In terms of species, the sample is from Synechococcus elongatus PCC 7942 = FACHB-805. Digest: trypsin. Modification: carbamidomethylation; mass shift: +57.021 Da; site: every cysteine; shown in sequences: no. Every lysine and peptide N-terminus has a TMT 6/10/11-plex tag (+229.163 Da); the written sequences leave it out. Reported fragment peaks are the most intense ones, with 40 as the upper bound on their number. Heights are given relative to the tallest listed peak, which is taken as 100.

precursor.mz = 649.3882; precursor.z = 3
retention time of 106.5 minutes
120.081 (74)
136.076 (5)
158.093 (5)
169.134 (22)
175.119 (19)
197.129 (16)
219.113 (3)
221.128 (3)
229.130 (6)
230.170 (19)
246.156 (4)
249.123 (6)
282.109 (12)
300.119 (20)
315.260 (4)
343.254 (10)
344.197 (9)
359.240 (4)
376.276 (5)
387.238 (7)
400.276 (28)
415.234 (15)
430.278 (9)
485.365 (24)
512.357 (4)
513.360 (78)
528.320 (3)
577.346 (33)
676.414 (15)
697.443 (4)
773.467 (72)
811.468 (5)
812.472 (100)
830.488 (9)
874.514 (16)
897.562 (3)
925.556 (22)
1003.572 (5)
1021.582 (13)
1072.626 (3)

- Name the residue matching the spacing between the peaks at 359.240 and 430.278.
  The observed gap, 71.038, agrees with the residue mass of alanine (A), 71.037.

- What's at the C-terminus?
  Arginine, symbol R.

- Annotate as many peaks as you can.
  - y1 +R, 175.119
- y2 +A, 246.156
- y3 +I, 359.240
- y4 +A, 430.278
- y5 +F, 577.346
- y6 +V, 676.414
- y7 +P, 773.467
- y7^2, 387.238
- y8 +T, 874.514
- y9 +F, 1021.582
- b1 +L, 343.254
- b2 +G, 400.276
- b3 +I, 513.360
- b5 +PS, 697.443
- b6 +D, 812.472
- b7 +L, 925.556
- b8 +F, 1072.626
- y1-NH3, 158.093
- y2-NH3, 229.130
- y9-H2O, 1003.572
- a1, 315.260
- a3, 485.365
- a7, 897.562
- internal-PV-CO, 169.134
- internal-PV, 197.129
- internal-FA, 219.113
- internal-FT-CO, 221.128
- internal-FT, 249.123
- internal-PSD-H2O, 282.109
- internal-PSD, 300.119
- internal-PVF, 344.197
- internal-PVFA, 415.234
- internal-PVFAI, 528.320
- imm F, 120.081
- whole tag, 230.170

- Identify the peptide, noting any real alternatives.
  LGIPSDLFTPVFAIAR (good, 90%)

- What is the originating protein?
  Citrate synthase (Synpcc7942_0612, Q31QM5), residues 326 to 341 (shared; other genes: 1).